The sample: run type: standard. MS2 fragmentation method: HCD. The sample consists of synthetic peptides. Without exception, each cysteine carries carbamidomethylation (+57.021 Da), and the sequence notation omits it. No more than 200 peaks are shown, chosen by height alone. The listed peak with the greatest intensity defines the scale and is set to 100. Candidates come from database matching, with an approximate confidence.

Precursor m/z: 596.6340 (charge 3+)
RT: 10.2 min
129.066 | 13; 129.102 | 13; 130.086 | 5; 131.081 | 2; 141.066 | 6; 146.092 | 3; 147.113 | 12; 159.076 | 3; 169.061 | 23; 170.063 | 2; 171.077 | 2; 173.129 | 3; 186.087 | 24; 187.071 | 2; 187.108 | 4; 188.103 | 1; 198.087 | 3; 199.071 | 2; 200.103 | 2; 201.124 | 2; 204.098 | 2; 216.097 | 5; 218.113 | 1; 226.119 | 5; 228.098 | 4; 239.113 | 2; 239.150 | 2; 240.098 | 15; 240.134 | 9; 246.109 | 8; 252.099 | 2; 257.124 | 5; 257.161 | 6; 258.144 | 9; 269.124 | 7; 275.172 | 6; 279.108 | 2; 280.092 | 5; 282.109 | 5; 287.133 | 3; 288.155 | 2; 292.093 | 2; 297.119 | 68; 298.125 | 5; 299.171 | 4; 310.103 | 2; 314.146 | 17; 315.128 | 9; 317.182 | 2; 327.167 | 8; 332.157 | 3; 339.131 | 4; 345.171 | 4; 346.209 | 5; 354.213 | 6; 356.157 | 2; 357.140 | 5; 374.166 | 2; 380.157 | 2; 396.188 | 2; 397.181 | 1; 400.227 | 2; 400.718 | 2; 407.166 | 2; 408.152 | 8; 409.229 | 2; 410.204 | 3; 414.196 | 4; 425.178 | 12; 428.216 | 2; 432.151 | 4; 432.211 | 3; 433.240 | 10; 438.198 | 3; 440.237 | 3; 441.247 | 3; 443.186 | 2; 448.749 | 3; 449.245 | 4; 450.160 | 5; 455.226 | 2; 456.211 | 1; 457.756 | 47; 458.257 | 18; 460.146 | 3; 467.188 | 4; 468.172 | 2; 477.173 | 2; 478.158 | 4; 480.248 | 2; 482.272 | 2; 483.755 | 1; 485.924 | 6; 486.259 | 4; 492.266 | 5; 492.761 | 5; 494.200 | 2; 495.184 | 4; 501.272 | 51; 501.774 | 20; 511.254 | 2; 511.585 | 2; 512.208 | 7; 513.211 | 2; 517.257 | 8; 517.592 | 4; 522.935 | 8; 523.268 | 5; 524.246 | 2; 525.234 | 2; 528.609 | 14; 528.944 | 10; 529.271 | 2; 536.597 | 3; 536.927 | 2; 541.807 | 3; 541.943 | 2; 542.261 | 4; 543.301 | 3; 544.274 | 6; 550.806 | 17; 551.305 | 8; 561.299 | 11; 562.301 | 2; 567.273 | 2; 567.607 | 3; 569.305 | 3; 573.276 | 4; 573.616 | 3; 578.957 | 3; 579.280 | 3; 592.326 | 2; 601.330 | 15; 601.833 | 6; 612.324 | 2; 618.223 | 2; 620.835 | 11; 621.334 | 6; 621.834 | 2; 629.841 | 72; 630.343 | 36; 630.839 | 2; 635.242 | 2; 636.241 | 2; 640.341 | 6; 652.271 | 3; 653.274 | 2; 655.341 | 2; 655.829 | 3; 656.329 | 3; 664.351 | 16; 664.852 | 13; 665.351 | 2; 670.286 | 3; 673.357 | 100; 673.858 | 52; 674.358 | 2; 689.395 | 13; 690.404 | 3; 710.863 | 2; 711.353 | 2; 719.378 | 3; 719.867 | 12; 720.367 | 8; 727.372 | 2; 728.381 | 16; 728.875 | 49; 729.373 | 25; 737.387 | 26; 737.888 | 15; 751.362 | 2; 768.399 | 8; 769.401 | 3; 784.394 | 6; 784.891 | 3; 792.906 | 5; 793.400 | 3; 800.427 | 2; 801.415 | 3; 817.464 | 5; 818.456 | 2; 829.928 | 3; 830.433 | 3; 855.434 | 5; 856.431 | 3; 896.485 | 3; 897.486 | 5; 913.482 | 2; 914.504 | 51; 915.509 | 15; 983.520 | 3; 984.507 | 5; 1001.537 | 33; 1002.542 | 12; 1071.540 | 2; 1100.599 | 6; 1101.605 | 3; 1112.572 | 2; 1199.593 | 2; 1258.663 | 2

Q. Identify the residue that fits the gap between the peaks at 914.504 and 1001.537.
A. A residue mass of 87.032, that of serine (S), matches the observed gap of 87.033.

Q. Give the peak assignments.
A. 673.357: y13 2+ | 629.841: y12 2+ | 297.119: b3-H2O | 673.858: y13 2+ isotope | 501.272: y9 2+ | 914.504: y8 | 728.875: y14-NH3 2+ | 457.756: y8 2+ | 630.343: y12 2+ isotope | 1001.537: y9 | 737.387: y14 2+ | 729.373: y14-NH3 2+ isotope | 186.087: internal GQ | 169.061: b2-H2O | 501.774: y9 2+ isotope | 458.257: y8 2+ isotope | 550.806: y10 2+ | 314.146: internal GQQ | 664.351: y13-H2O 2+ | 728.381: y14-H2O 2+ | 737.888: y14 2+ isotope | 601.330: y11 2+ | 915.509: y8 isotope | 664.852: y13-H2O 2+ isotope | 689.395: y6 | 129.102: y1-H2O | 425.178: b4-H2O | 147.113: y1 | 1002.542: y9 isotope | 561.299: y5 | 620.835: y12-H2O 2+ | 433.240: y4 | 258.144: y2-NH3 | 315.128: b3 | 246.109: internal SGT | 551.305: y10 2+ isotope | 512.208: b5-H2O | 621.334: y12-H2O 2+ isotope | 601.833: y11 2+ isotope | 354.213: internal PQK | 640.341: internal PQKQSA | 275.172: y2 | 1100.599: y10 | 257.161: y2-H2O | 544.274: y5-NH3 | 298.125: b3-H2O isotope | 492.761: y9-NH3 2+ | 226.119: internal PQ | 130.086: y1-NH3 | 346.209: y3 | 897.486: y8-NH3 | 492.266: y9-H2O 2+ | 257.124: internal QQ | 792.906: y15-NH3 2+ | 216.097: internal QS | 984.507: y9-NH3 | 449.245: y8-NH3 2+ | 228.098: internal SGT-H2O | 187.108: internal VS | 159.076: a2 | 829.928: y16 2+ | 830.433: y16 2+ isotope | 690.404: y6 isotope | 541.807: y10-H2O 2+ | 448.749: y8-H2O 2+ | 670.286: b7-H2O | 569.305: internal PQKQS | 173.129: internal TV-CO | 287.133: a3 | 983.520: y9-H2O | 801.415: y15 2+ | 198.087: internal QS-H2O | 1101.605: y10 isotope | 441.247: internal SPQK | 800.427: y7-NH3 | 674.358: y13 2+ 2nd isotope | 400.718: y7-NH3 2+ | 592.326: y11-H2O 2+ | 482.272: internal PQKQ | 187.071: b2 | 621.834: y12-H2O 2+ 2nd isotope | 201.124: internal TV | 1258.663: y12 | 562.301: y5 isotope | 288.155: internal TVS | 374.166: internal QSGT | 443.186: b4 | 665.351: y13-H2O 2+ 2nd isotope | 170.063: b2-H2O isotope | 400.227: y7-H2O 2+ | 409.229: y7 2+ | 630.839: y12 2+ 2nd isotope | 513.211: b5-H2O isotope | 200.103: internal AQ | 188.103: internal QS-CO

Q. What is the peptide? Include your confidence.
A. EGQQSGTVSPQKQSAQK - 99%

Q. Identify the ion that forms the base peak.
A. At m/z 673.357: y13 2+, corresponding to the last 13 residues (SGTVSPQKQSAQK), charge 2+.

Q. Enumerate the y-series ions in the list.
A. y1, y2, y3, y4, y5, y6, y7, y8, y9, y10, y11, y12, y13, y14, y15 and y16.

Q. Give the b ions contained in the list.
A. b2, b3 and b4.

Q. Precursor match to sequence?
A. Referenced to the computed m/z of 596.6343, the error is -0.4 ppm.